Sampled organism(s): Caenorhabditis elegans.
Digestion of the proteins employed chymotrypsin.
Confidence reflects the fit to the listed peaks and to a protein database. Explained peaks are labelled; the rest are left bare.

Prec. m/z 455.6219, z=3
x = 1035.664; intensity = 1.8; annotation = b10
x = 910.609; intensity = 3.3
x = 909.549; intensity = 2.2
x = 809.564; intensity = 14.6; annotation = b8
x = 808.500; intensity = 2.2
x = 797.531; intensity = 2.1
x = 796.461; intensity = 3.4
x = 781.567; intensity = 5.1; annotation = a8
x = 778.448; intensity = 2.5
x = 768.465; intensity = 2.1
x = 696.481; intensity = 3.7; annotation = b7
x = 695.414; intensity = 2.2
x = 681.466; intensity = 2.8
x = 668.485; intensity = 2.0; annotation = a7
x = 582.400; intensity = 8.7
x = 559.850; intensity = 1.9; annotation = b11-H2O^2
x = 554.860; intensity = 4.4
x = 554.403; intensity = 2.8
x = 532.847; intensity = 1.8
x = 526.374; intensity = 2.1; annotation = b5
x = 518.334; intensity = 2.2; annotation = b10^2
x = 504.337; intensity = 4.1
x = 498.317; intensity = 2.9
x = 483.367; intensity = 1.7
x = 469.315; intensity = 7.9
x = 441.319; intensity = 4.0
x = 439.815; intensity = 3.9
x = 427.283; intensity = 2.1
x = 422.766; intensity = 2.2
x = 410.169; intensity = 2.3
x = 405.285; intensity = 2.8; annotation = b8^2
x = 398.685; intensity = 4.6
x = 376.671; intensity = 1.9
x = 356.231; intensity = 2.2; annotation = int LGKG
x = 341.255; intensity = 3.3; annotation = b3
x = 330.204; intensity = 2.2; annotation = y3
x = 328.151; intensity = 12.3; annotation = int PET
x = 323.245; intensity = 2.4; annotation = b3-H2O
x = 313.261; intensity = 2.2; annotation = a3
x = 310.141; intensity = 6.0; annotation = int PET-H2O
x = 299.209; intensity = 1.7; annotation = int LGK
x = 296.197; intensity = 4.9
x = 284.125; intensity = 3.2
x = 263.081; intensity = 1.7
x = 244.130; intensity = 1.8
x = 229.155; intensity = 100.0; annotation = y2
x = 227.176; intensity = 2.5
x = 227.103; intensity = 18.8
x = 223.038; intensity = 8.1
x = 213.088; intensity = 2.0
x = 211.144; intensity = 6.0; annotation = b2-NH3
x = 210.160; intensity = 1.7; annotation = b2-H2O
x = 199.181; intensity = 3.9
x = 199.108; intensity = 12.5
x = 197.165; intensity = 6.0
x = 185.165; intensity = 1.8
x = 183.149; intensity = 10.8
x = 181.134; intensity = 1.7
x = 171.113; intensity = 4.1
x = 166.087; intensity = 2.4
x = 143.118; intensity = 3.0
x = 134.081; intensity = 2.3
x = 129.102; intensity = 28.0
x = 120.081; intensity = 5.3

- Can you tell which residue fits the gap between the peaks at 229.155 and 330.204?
  Delta = 101.049; match: threonine (T) (residue mass 101.048).

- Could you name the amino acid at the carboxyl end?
  L/I, leucine or isoleucine.

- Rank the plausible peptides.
  * KVLGKGLLPETPL 99%

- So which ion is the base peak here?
  At m/z 229.155 the ion is y2, which denotes the last 2 residues (PL), charge 1+.

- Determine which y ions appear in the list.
  y2 and y3.

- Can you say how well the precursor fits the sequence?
  The expected m/z is 455.6219, making the error 0.0 ppm.

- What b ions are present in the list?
  b3, b5, b7, b8 and b10.